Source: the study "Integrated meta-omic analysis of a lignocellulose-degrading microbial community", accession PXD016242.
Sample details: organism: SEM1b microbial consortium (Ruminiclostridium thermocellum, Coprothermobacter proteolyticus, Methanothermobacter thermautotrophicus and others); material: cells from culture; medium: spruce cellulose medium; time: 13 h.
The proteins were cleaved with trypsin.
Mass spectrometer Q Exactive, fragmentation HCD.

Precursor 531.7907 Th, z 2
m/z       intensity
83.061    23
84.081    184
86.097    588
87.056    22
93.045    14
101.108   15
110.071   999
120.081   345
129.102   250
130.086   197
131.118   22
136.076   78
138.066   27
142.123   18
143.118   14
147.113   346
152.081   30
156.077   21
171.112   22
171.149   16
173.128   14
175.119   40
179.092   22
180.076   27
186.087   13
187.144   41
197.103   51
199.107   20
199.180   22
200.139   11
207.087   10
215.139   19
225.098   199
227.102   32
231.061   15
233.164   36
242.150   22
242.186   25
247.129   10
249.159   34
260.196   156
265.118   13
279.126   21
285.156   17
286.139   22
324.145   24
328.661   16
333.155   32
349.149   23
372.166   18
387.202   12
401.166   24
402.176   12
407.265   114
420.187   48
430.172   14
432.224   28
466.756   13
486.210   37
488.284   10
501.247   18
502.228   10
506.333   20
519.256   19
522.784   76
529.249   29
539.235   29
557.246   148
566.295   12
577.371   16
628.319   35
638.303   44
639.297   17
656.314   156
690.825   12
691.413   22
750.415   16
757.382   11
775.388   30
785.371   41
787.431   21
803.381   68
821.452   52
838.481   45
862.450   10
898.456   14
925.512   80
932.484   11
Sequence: HSFNAVFLK (prob. 99%)
Backbone bonds with an ion: 8 of 8
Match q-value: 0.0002
Protein: Homoserine dehydrogenase (Cthe_0290, A3DC50)
Protein positions: 279-287
Protein's organism: Acetivibrio thermocellus
Observed mass: 1061.567 Da
Order not fixed by the main ion series: none
Fragment ions: 84.081 K-NH3 immonium, 86.097 L/I immonium, 87.056 N immonium, 101.108 K immonium, 110.071 H immonium, 120.081 F immonium, 129.102 y1-H2O, 130.086 y1-NH3, 143.118 internal AV-CO, 147.113 y1, 171.112 internal AV, 186.087 internal NA, 197.103 a2, 207.087 b2-H2O, 225.098 b2, 242.186 y2-H2O, 260.196 y2, 279.126 b5++, 285.156 internal NAV, 328.661 b6++, 333.155 internal FNA, 349.149 internal SFN, 372.166 b3, 407.265 y3, 420.187 internal SFNA, 432.224 internal FNAV, 486.210 b4, 506.333 y4, 522.784 p-H2O++, 529.249 a5, 539.235 b5-H2O, 557.246 b5, 577.371 y5, 628.319 a6, 638.303 b6-H2O, 656.314 b6, 691.413 y6, 775.388 a7, 785.371 b7-H2O, 803.381 b7, 821.452 y7-NH3, 838.481 y7, 898.456 b8-H2O, 925.512 y8